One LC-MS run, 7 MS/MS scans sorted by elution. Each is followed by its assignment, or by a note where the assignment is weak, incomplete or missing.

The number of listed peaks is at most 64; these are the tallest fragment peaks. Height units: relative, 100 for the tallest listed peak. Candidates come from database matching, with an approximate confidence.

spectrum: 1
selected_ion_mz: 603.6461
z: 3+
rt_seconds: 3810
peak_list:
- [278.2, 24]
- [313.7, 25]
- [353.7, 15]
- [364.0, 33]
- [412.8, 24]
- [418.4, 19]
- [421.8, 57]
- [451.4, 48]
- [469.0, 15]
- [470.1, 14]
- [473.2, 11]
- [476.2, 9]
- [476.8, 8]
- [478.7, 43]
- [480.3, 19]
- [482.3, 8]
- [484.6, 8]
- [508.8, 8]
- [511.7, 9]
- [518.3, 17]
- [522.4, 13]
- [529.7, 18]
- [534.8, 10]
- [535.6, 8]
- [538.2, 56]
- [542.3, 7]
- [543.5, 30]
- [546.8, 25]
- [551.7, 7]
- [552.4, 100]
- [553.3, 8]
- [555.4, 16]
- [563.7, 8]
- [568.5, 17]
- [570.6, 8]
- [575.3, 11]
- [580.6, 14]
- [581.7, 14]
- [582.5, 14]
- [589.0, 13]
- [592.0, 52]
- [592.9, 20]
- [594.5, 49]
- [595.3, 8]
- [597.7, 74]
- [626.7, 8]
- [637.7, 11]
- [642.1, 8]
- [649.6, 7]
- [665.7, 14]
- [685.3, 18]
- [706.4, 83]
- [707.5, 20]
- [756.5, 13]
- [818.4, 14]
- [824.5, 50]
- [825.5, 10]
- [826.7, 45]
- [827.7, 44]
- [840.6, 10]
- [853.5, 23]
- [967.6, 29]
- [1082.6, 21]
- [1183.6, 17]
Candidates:
- (tmtpro)-LHATN(deam)NFPEFTGR (prob. 98%)
PTMs: a TMTpro tag on the N-terminus and deamidation on N5
Chemical formula: C75[13C]7H122N20[15N]2O24
Calculated mass: 1807.9178 Da
Precursor mass error: -0.7 ppm
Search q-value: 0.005
Order not fixed by the main ion series: P8-E9, F10-R13
Assignments: y4 (480.3), y6 +PE (706.4), y6^2+ (353.7), y7 +F (853.5), y8 +N (967.6), y8^2+ (484.6), y9 +N(deam) (1082.6), y10 +T (1183.6), b1 +(tmtpro)-L (418.4), b2 +H (555.4), b2^2+ (278.2), b5^2+ +ATN(deam) (421.8), b6^2+ +N (478.7), b7^2+ +F (552.4), b9^2+ +PE (665.7), b5-18 (824.5), b7-18^2+ (543.5), b8-18^2+ or y10^2+ (592.0), prec-18^3+ (597.7), y6 iso1 (707.5)

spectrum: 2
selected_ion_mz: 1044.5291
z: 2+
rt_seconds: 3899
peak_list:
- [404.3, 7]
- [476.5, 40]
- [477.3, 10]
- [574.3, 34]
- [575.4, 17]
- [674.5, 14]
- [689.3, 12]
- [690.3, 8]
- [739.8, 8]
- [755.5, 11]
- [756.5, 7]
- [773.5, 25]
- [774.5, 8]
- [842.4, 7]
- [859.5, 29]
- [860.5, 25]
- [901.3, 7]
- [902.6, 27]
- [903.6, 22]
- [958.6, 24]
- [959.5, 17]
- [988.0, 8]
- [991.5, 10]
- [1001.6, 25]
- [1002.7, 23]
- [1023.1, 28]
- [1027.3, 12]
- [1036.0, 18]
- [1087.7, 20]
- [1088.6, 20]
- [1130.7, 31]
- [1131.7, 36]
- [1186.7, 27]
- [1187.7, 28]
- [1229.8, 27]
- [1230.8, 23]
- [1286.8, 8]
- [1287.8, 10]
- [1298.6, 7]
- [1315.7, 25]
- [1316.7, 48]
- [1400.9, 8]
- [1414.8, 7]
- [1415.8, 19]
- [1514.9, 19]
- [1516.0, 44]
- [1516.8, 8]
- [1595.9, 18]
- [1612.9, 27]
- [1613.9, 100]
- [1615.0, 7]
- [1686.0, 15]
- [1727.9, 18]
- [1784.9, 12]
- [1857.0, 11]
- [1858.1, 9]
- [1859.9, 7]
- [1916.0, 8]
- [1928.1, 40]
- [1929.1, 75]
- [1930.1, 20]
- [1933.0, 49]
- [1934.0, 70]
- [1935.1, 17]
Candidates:
- (tmtpro)-GNPTVEVEVGLDD(-h2o)GSTGR (prob. 70%)
- (tmtpro)-GNPTVEVEVGLDDGS(-h2o)TGR (prob. 10%)
- (tmtpro)-GNPTVEVEVGLDDGST(-h2o)GR (prob. 10%)
Assignments for the first candidate: y5 (477.3), y6 +D(-h2o) (574.3), y7 +D (689.3), y9 +GL (859.5), y10 +V (958.6), y11 +E (1087.7), y12 +V (1186.7), y13 +E (1315.7), y14 +V (1414.8), y15 +T (1516.0), y16 +P (1612.9), b2 +(tmtpro)-GN (476.5), b4 +PT (674.5), b5 +V (773.5), b6 +E (902.6), b7 +V (1001.6), b8 +E (1130.7), b9 +V (1229.8), b10 +G (1286.8), b12 +LD (1514.9), b16 (1857.0), y9-17 (842.4), y13-17 (1298.6), y16-17 (1595.9), b5-18 (755.5), a15 (1727.9), y6 iso1 (575.4), b5 iso1 (774.5), y10 iso1 (959.5), b9 iso1 (1230.8), y15 iso1 (1516.8), b16 iso1 (1858.1)

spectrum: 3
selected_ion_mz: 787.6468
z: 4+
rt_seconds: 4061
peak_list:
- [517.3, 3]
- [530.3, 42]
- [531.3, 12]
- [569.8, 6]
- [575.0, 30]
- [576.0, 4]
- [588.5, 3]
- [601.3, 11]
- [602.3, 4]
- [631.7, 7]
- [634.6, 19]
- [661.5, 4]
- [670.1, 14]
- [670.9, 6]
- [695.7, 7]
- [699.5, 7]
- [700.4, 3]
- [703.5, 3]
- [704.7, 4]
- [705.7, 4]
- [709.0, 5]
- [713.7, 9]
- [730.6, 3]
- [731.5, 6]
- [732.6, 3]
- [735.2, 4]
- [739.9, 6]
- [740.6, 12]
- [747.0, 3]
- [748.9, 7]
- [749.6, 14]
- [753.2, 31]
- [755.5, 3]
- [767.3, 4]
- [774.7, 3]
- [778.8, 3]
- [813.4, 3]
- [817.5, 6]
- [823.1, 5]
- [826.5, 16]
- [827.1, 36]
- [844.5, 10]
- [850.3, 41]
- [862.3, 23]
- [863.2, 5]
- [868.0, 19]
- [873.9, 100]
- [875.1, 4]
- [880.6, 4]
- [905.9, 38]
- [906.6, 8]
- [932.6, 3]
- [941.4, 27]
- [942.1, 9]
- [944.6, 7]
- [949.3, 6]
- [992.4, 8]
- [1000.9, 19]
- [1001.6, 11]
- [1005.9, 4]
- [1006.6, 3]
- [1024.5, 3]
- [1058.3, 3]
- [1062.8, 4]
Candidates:
- VLHDAYPDLNEASAFDQIDK(tmtpro)APEER (prob. 99%)
PTMs: a TMTpro tag on K20
Chemical formula: C132[13C]7H212N34[15N]2O47
Calculated mass: 3146.5481 Da
Precursor mass error: +3.2 ppm
Order not fixed by the main ion series: V1-Y6, P7-L9, N10-E11, D16-I18, D19-K20, P22-R25
Assignments: y4 (530.3), y5 +A (601.3), y10^2+ (753.2), y11^2+ +F (826.5), y12^2+ +A (862.3), y14^2+ +AS (941.4), b6 (699.5), b9 +PDL (1024.5), b11^2+ +NE (634.6), b12^2+ +A (670.1), b13^2+ +S (713.7), b18^2+ (1000.9), b21^3+ +DK(tmtpro)A (873.9), y7^2+ or y12^3+ (575.0), y13^2+ or b22^3+ (905.9), y4 iso1 (531.3), y5 iso1 (602.3), b6 iso1 (700.4)

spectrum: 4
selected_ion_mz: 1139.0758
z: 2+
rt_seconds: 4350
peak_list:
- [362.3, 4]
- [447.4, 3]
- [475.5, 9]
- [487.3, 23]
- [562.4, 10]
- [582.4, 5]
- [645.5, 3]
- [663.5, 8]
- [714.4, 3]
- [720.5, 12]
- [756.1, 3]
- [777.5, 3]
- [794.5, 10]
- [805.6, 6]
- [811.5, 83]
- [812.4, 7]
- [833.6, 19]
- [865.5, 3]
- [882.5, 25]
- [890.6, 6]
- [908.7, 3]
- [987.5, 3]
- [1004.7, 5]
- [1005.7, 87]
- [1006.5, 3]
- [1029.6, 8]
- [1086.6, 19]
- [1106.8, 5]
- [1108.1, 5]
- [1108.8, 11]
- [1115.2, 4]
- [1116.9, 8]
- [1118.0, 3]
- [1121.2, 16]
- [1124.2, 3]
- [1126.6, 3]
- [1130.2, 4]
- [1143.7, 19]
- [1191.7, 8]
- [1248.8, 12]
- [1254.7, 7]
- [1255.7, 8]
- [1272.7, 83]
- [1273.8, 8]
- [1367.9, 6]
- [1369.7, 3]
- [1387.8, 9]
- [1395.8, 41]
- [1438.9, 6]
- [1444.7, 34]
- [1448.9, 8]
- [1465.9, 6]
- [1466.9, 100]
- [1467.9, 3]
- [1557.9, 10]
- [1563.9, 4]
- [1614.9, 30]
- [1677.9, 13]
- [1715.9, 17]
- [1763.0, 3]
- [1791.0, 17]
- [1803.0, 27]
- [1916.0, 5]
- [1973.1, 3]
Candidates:
- (tmtpro)-GLSTGLGDEGGFAPNLES(-h2o)NR (prob. 55%)
- (tmtpro)-GLSTGLGDEGGFAPNLE(-h2o)SNR (prob. 35%)
Assignments for the first candidate: y4 (487.3), y6 +NL (714.4), y7 +P (811.5), y8 +A (882.5), y9 +F (1029.6), y10 +G (1086.6), y11 +G (1143.7), y12 +E (1272.7), y13 +D (1387.8), y14 +G (1444.7), y15 +L (1557.9), y16 +G (1614.9), y17 +T (1715.9), y18 +S (1803.0), y19 +L (1916.0), b1 +(tmtpro)-G (362.3), b2 +L (475.5), b3 +S (562.4), b4 +T (663.5), b5 +G (720.5), b6 +L (833.6), b7 +G (890.6), b8 +D (1005.7), b10 +EG (1191.7), b11 +G (1248.8), b12 +F (1395.8), b13 +A (1466.9), b14 +P (1563.9), b15 +N (1677.9), b16 +L (1791.0), y5-18 (582.4), y7-17 (794.5), y8-17 (865.5), y11-17 (1126.6), y12-18 (1254.7), y12-17 (1255.7), y13-18 (1369.7), b4-18 (645.5), b8-18 (987.5), b13-18 (1448.9), a2 (447.4), a6 (805.6), a9 (1106.8), a12 (1367.9), a13 (1438.9), a16 (1763.0), prec-18^2+ (1130.2), y7 iso1 (812.4), b8 iso1 (1006.5), y12 iso1 (1273.8), b13 iso1 (1467.9)

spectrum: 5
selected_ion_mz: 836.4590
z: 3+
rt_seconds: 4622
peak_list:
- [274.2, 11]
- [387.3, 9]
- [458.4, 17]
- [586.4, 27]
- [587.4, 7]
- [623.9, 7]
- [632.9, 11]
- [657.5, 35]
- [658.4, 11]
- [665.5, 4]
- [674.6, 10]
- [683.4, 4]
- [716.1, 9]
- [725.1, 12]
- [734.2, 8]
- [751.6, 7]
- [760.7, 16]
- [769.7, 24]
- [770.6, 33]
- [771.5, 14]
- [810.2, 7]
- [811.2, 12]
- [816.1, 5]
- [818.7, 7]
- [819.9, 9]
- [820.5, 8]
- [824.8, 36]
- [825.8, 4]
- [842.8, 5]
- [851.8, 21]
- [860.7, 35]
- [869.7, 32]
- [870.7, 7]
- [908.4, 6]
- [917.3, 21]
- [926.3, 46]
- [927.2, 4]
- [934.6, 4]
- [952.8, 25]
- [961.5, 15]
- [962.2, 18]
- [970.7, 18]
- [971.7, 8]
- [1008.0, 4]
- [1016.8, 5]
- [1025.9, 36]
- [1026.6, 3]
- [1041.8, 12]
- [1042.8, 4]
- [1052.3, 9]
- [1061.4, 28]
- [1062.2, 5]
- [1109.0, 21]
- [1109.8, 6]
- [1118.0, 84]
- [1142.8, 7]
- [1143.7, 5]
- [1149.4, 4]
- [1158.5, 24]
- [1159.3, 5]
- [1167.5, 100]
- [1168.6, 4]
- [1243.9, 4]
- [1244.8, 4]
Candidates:
- K(tmtpro)TDDVAGDGTTTATVLAQALVR (prob. 80%)
- (tmtpro)-KTDDVAGDGTTTATVLAQALVR (prob. 15%)
Assignments for the first candidate: y2 +VR (274.2), y3 +L (387.3), y4 +A (458.4), y5 +Q (586.4), y6 +A (657.5), y7 +L (770.6), y8 +V (869.7), y9 +T (970.7), y10 +A (1041.8), y11 +T (1142.8), y12 +T (1243.9), b6 (934.6), b10^2+ (632.9), b11^2+ +T (683.4), b12^2+ +T (734.2), b13^2+ +A (769.7), b14^2+ +T (819.9), b16^2+ +VL (926.3), b17^2+ +A (961.5), b18^2+ +Q (1025.9), b19^2+ +A (1061.4), b20^2+ +L (1118.0), b21^2+ +V (1167.5), b11-18^2+ (674.6), b12-18^2+ (725.1), b13-18^2+ (760.7), b14-18^2+ (811.2), b15-18^2+ (860.7), b16-18^2+ (917.3), b18-18^2+ (1016.8), b19-18^2+ (1052.3), y5 iso1 (587.4), y6 iso1 (658.4), y7 iso1 (771.5), y8 iso1 (870.7), y9 iso1 (971.7), y10 iso1 (1042.8), y11 iso1 (1143.7)

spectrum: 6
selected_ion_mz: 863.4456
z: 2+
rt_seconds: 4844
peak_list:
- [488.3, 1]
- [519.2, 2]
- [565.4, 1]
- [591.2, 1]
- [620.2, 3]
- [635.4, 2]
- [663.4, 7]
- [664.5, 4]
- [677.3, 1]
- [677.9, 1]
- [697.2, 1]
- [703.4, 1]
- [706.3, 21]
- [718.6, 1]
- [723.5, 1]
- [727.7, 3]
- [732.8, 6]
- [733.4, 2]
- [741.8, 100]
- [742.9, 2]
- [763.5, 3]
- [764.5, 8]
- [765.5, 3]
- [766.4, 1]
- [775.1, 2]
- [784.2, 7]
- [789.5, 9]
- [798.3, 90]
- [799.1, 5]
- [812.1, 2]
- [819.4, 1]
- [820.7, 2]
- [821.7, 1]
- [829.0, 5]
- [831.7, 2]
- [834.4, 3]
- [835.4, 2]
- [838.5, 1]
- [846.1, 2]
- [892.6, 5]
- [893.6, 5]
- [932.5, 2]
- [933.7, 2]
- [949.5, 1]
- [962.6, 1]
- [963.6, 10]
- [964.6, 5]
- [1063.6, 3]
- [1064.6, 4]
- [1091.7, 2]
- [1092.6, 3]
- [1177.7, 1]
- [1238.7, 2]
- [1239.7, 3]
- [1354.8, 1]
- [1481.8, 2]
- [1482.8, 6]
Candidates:
- (tmtpro)-NMITGAAQM(ox)DGAIL (prob. 90%)
PTMs: a TMTpro tag on the N-terminus and oxidation on M9
Chemical formula: C66[13C]7H125N17[15N]2O24S2
Calculated mass: 1724.8762 Da
Precursor mass error: +0.3 ppm
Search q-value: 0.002
Peptide ends: one end was not made by the enzyme
Order not fixed by the main ion series: N1-I3, G5-A6, D10-A12
Assignments: y7 (763.5), y8 +A (834.4), b3 +(tmtpro)-NMI (663.4), b4 +T (764.5), b6 +GA (892.6), b7 +A (963.6), b8 +Q (1091.7), b9 +M(ox) (1238.7), b12 +DGA (1481.8), b3 iso1 (664.5), b4 iso1 (765.5), y8 iso1 (835.4), b7 iso1 (964.6)

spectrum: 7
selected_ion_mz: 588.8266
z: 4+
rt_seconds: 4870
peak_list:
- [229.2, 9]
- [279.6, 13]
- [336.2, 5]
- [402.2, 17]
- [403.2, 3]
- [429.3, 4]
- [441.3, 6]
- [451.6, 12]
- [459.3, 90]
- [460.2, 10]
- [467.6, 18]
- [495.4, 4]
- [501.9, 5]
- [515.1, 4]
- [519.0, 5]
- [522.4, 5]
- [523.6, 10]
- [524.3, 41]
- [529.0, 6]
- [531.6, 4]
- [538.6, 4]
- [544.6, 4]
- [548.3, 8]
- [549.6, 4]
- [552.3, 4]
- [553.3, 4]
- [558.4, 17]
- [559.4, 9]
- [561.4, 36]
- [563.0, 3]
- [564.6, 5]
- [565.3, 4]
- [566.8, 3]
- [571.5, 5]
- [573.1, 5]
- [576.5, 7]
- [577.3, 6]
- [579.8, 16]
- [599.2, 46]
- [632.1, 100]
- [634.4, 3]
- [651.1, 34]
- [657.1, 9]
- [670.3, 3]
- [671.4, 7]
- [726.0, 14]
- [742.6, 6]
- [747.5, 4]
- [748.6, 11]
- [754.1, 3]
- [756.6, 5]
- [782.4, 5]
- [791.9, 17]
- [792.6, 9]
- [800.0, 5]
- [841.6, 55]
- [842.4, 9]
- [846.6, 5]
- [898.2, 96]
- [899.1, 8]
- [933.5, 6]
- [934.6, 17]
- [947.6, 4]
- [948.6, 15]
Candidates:
- (tmtpro)-DAGIQLSEIDHVVLVGGS(-h2o)TR (prob. 45%)
- (tmtpro)-DAGIQLSEIDHVVLVGGST(-h2o)R (prob. 40%)
Assignments for the first candidate: y4 (402.2), y5 +G (459.3), y6 +V (558.4), y6^2+ (279.6), y7 +L (671.4), y11^2+ (561.4), y14^2+ +SEI (726.0), y16^2+ +QL (846.6), b3 +(tmtpro)-DAG (548.3), b11^2+ (742.6), b12^2+ +V (791.9), b13^2+ +V (841.6), b14^2+ +L (898.2), b15^2+ +V (947.6), y5-18 (441.3), y4 iso1 (403.2), y5 iso1 (460.2)

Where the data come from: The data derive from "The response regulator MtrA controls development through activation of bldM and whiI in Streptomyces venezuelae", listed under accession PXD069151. Sample from Streptomyces venezuelae. The sample: strain: NRRL B-65442; material: mycelium from agar colonies; time: 5 days; mixed channels: wild type and mtrA deletion, each on MYM agar and R2YE agar; genome: NZ_CP018074.1. The peptides result from digestion with trypsin. The instrument was Orbitrap Eclipse, and the fragmentation method was CID. MS2 resolution: low (0.5 m/z tolerance).